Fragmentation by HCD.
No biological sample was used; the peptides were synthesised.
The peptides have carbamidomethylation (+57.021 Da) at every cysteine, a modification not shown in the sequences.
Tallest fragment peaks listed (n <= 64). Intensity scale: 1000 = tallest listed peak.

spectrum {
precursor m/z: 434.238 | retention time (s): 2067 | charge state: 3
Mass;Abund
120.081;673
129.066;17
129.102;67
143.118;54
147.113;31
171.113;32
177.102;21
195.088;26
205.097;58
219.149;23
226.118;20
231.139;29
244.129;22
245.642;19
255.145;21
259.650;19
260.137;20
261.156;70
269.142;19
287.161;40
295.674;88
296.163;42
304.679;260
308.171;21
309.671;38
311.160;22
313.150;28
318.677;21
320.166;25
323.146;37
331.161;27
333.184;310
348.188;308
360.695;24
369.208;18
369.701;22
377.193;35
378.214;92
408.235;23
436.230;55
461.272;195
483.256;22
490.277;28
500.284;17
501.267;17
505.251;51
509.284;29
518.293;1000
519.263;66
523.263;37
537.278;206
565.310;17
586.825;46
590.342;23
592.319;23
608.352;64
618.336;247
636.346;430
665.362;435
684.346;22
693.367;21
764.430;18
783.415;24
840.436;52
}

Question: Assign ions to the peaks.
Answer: 120.081 [immonium F]; 129.066 [b2]; 129.102 [y1-H2O]; 143.118 [int GL-CO]; 147.113 [y1]; 171.113 [int GL]; 177.102 [int FG-CO]; 195.088 [int GH]; 205.097 [int FG]; 231.139 [y4^2+]; 244.129 [y2-NH3]; 259.650 [y5^2+]; 260.137 [b6-H2O^2+]; 261.156 [y2]; 269.142 [b6^2+]; 308.171 [int GHI]; 309.671 [b7-H2O^2+]; 318.677 [b7^2+]; 323.146 [b4]; 331.161 [y3-NH3]; 333.184 [y6^2+]; 348.188 [y3]; 408.235 [a5]; 436.230 [b5]; 461.272 [y4]; 500.284 [y5-H2O]; 501.267 [y5-NH3]; 509.284 [a6]; 518.293 [y5]; 519.263 [b6-H2O]; 537.278 [b6]; 586.825 [y11^2+]; 608.352 [a7]; 618.336 [b7-H2O]; 636.346 [b7]; 665.362 [y6]; 764.430 [y7]; 783.415 [b8]; 840.436 [b9]

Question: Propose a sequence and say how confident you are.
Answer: GAGHITVFGLSNK (99%)

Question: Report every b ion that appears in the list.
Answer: b2, b4, b5, b6, b7, b8 and b9.